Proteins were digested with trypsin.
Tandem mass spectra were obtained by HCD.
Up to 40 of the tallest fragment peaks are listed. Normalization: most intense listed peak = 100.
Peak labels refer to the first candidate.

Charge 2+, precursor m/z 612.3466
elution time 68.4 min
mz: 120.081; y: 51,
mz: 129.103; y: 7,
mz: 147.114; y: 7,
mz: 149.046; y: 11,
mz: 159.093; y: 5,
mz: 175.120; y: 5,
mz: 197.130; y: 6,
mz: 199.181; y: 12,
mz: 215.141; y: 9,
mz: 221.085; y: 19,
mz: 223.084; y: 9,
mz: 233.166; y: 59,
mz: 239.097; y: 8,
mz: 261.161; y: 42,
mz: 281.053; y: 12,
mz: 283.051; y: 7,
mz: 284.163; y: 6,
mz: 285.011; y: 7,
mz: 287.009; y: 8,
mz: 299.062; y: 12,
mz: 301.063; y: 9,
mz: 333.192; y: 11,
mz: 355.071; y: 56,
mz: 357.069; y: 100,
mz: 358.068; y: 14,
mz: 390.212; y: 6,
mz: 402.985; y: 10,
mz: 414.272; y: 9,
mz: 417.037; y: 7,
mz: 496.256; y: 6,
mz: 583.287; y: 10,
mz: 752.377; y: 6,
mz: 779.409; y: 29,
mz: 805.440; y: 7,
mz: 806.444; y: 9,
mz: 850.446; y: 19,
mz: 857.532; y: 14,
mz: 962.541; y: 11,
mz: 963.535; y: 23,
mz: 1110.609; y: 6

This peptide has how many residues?
A total of 10 residues.

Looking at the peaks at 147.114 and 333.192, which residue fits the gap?
Between the peaks lies a gap of 186.078, matching tryptophan (W), for which the residue mass is 186.079.

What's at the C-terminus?
K (lysine).

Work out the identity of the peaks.
y(1) at 147.114 | y(2) at 333.192 | y(3) at 496.256 | y(4) at 583.287 | y(6) at 779.409 | y(6)++ at 390.212 | y(7) at 850.446 | y(8) at 963.535 | y(9) at 1110.609 | b(2) at 261.161 | y(1)-H2O at 129.103 | a(2) at 233.166 | internal PV at 197.130 | internal PVS at 284.163 | immonium F at 120.081 | immonium W at 159.093

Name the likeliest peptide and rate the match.
LFIAPVSYWK [99%]

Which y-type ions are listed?
y1, y2, y3, y4, y6, y7, y8 and y9.

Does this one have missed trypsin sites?
Count: 0.

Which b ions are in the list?
b2.

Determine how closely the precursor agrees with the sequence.
The m/z should be 612.3448 in theory, so the error is +3.0 ppm.